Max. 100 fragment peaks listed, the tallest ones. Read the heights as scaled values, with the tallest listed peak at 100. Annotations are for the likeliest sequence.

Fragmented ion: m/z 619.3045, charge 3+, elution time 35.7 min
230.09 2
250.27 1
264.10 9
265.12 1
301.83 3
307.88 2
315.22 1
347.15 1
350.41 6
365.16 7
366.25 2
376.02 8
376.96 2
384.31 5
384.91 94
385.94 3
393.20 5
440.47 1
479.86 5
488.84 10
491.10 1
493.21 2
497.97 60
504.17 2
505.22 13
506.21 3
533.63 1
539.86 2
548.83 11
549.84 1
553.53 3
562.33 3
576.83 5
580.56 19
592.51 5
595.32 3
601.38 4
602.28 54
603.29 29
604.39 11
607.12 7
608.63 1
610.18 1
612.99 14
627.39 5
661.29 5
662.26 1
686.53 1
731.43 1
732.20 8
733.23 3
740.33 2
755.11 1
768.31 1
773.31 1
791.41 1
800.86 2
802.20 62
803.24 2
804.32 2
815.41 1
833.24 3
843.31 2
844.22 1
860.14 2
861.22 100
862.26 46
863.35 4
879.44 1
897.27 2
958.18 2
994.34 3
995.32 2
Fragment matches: 384.91: b3 2+ | 602.28: y3 | 376.02: y1 | 897.27: b4 | 376.96: y1 iso1
Putative peptide: [TMT6plex]-Y[Phospho]ES[Phospho]QIEDLIK[TMT6plex] (long shot, 30%)
Precursor neutral mass: 1854.892 Da

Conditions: organism=Homo sapiens. The sample was digested using trypsin. Acquisition details: instrument Orbitrap Fusion Lumos, fragmentation CID. Fragment m/z values are accurate only to about 0.5.